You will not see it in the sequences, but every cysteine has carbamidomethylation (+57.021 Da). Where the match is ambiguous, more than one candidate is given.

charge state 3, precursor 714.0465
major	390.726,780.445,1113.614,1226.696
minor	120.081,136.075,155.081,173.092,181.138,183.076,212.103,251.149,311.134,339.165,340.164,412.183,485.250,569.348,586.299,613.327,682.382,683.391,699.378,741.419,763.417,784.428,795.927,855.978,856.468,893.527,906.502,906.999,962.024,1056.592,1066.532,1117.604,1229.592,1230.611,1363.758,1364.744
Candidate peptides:
#1 EAQTSFLHLGYLPNQLFR[Label:13C(6)] [99%]
Mods: a heavy SILAC label on R18; Monoisotopic mass: 2139.1209 Da; Cleavages seen: 11 of 17; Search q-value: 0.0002; Protein: ATP-dependent RNA helicase DDX1 (DDX1, Q92499); Location: 721-738; Organism: Homo sapiens; Measured neutral mass: 2139.118 Da; Order taken from the database: E1-Q3, S5-L7, Q15-F17
Labelled peaks: 120.081 is F immonium | 136.075 is Y immonium | 173.092 is a2 | 181.138 is y1 | 183.076 is b2-H2O | 212.103 is internal PN | 251.149 is internal LH | 311.134 is b3-H2O | 340.164 is internal PNQ | 390.726 is y6^2 | 412.183 is b4-H2O | 485.250 is internal SFLH | 569.348 is y4 | 682.382 is y11^2 | 683.391 is y5 | 763.417 is y6-NH3 | 780.445 is y6 | 855.978 is y14^2 | 893.527 is y7 | 906.502 is y15^2 | 906.999 is y15^2 13C | 962.024 is y16-NH3^2 | 1056.592 is y8 | 1066.532 is b10-H2O | 1113.614 is y9 | 1226.696 is y10 | 1229.592 is b11-H2O | 1363.758 is y11

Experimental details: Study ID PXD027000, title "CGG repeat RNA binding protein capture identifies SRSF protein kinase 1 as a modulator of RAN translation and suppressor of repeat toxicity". organism=Homo sapiens. Recorded for this sample: strain: HEK293T; material: cells; extract: FLAG pull-down of PP7-tagged RNA. The digesting enzyme was trypsin. Run on Orbitrap Fusion, fragmented with HCD.